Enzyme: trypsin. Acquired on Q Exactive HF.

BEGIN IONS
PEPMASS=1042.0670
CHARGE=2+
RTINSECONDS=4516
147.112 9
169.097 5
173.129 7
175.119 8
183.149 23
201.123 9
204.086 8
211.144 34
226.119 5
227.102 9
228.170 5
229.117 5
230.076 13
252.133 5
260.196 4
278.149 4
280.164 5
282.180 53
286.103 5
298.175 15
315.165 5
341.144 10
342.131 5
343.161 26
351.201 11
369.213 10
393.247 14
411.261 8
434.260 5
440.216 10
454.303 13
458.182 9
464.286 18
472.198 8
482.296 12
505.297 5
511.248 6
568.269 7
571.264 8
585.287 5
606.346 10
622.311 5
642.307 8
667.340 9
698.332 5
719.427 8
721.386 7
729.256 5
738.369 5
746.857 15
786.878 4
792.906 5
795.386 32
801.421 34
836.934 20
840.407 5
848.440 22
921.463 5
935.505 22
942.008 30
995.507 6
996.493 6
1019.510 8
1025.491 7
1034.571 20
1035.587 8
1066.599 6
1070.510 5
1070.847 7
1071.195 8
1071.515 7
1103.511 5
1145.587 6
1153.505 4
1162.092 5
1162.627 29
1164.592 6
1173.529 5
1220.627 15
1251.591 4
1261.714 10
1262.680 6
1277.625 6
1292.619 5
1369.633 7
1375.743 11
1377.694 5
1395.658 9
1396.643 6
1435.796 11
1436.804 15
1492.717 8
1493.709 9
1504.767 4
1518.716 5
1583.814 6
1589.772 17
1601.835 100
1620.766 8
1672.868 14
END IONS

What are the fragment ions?
1601.84 (y15+) | 282.18 (internal PLA) | 801.42 (y15++) | 942.01 (y18++) | 1162.63 (y11+) | 343.16 (internal ENV) | 935.51 (y9+) | 836.93 (y16++) | 1034.57 (y10+) | 464.29 (b5-H2O+) | 298.18 (b3+) | 1672.87 (y16+) | 393.25 (b4-H2O+) | 454.30 (a5+) | 482.30 (b5+) | 1375.74 (y13+) | 440.22 (internal PENV) | 341.14 (internal PEN) | 606.35 (y6+) | 201.12 (b2+) | 667.34 (internal PENVQV) | 147.11 (y1+) | 411.26 (b4+) | 719.43 (y7+) | 173.13 (a2+) | 568.27 (internal PENVQ) | 1583.81 (y15-H2O+) | 228.17 (y2-H2O+) | 280.16 (b3-H2O+) | 434.26 (y4+) | 505.30 (y5+) | 315.17 (internal QVS) | 792.91 (y15-NH3++) | 1504.77 (y14+)

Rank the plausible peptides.
  SLPLAPENVQVSEITATSVK (99%)